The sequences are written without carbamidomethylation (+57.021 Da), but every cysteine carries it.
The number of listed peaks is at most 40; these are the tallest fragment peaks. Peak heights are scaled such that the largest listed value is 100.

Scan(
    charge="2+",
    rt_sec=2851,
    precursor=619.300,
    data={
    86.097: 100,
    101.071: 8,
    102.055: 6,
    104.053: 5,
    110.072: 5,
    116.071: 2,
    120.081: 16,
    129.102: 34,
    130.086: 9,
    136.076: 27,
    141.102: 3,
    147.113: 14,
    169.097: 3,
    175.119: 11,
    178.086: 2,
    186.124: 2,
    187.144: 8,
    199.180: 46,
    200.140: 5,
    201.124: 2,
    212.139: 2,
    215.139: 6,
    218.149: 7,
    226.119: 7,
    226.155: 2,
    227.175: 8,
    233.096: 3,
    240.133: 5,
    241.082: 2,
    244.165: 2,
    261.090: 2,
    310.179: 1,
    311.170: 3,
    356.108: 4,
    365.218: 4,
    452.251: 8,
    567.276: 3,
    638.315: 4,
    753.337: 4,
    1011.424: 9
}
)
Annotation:
86.097: Imm-L/I
199.180: a2
129.102: y1-H2O
120.081: Imm-F
147.113: y1
1011.424: y9
130.086: y1-NH3
227.175: b2
452.251: y4
218.149: y2
102.055: Imm-E
200.140: y2-H2O
753.337: y7
638.315: y6
365.218: y3
567.276: y5
201.124: y2-NH3
Candidate: LIEEDADSFAK
Estimated confidence: 0.99
Chemical formula: C54H84N12O21 | Calculated mass: 1236.5874 Da | Cleavages seen: 8 of 10 | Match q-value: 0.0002 | Order not shown by the fragments: none

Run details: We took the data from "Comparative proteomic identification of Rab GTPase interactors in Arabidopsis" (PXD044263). The biological material was derived from Arabidopsis thaliana. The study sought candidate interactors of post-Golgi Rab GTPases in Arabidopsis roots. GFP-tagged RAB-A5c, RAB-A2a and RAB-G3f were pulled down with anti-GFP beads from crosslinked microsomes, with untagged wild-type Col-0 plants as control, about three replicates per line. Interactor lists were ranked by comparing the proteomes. The sample: strain: Col-0; material: roots; treatment: naphthyl acetic acid; dose: 5 µM; time: 3 days after treatment (17 days growth); medium: 0.3x Murashige and Skoog, 1% sucrose, liquid; extract: anti-GFP co-immunoprecipitation of crosslinked microsomes. Cleaved with trypsin. Analysis was carried out on Q Exactive.